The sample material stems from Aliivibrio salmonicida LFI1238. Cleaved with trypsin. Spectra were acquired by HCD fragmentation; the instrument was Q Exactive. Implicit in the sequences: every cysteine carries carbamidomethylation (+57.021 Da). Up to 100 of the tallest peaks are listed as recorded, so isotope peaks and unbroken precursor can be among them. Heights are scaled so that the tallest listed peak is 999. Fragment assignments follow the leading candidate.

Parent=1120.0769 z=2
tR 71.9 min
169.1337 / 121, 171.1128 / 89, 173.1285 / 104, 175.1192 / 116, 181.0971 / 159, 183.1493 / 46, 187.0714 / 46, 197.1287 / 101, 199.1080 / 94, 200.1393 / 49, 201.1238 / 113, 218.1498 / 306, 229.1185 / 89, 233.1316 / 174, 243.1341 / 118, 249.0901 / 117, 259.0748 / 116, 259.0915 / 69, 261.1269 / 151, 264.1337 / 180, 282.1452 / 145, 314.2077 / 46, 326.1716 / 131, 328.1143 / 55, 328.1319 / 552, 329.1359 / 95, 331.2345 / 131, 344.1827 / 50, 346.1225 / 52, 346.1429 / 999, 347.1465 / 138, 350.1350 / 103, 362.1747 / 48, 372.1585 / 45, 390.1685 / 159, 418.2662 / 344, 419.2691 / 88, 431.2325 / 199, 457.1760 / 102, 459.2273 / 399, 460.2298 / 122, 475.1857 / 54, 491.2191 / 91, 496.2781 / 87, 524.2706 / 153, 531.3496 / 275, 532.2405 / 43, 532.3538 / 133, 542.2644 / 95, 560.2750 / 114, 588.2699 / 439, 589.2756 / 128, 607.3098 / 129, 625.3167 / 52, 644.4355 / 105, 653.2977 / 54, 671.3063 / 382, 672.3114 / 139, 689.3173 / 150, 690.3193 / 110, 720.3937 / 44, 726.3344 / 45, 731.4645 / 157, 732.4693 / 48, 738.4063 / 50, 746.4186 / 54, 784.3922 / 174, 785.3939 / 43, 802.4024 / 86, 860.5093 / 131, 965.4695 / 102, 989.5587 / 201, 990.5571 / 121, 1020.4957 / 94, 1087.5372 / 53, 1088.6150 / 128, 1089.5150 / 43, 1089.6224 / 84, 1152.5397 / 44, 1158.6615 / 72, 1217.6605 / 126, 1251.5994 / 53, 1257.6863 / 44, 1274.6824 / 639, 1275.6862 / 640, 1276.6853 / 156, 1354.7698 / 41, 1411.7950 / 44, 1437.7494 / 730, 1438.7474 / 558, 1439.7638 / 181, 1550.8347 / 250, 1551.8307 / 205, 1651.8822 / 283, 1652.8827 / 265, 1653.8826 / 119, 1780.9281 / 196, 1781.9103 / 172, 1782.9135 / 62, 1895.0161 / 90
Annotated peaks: 171.1128 (a2), 181.0971 (b2-18), 187.0714 (internal GE), 199.1080 (b2), 200.1393 (y2-18), 201.1238 (y2-17), 218.1498 (y2), 229.1185 (internal EV), 233.1316 (internal M[Oxidation]I-28), 243.1341 (internal IE), 249.0901 (internal TM[Oxidation]), 259.0915 (internal EE), 261.1269 (internal M[Oxidation]I), 282.1452 (b3-64), 314.2077 (y3-17), 326.1716 (internal IET-18), 328.1143 (internal EES-18), 328.1319 (b3-18), 329.1359 (b3-18 iso1), 331.2345 (y3), 344.1827 (internal IET), 346.1225 (internal EES), 346.1429 (b3), 347.1465 (b3 iso1), 350.1350 (internal YGE), 362.1747 (internal TM[Oxidation]I), 372.1585 (internal M[Oxidation]IE-18), 390.1685 (internal M[Oxidation]IE), 418.2662 (y4), 419.2691 (y4 iso1), 431.2325 (a4), 459.2273 (b4), 460.2298 (b4 iso1), 491.2191 (internal TM[Oxidation]IE), 524.2706 (b5-64), 531.3496 (y5), 532.3538 (y5 iso1), 560.2750 (a5), 588.2699 (b5), 589.2756 (b5 iso1), 625.3167 (b6-64), 644.4355 (y6), 671.3063 (b6-18), 672.3114 (b6-18 iso1), 689.3173 (b6), 690.3193 (b6 iso1), 731.4645 (y7), 732.4693 (y7 iso1), 738.4063 (b7-64), 784.3922 (b7-18), 785.3939 (b7-18 iso1), 802.4024 (b7), 860.5093 (y8), 965.4695 (b8), 989.5587 (y9), 990.5571 (y9 iso1), 1087.5372 (b10-64), 1088.6150 (y10), 1089.6224 (y10 iso1), 1217.6605 (y11), 1274.6824 (y12), 1275.6862 (y12 iso1), 1276.6853 (y12 iso2), 1437.7494 (y13), 1438.7474 (y13 iso1), 1550.8347 (y14), 1551.8307 (y14 iso1), 1651.8822 (y15), 1652.8827 (y15 iso1), 1653.8826 (y15 iso2), 1780.9281 (y16)
Rank 1: PTM[Oxidation]IETLYGEVEESILSIAK
Chance of being right: 99%
Modifications: oxidation on M3
Precursor mass error: +2.3 ppm
Bonds covered: 17 of 19
Protein match: 3-deoxy-D-manno-octulosonate 8-phosphate phosphatase KdsC (kdsC, B6EMA6)
Species: Aliivibrio salmonicida
Order taken from the database: P1-T2, A19-K20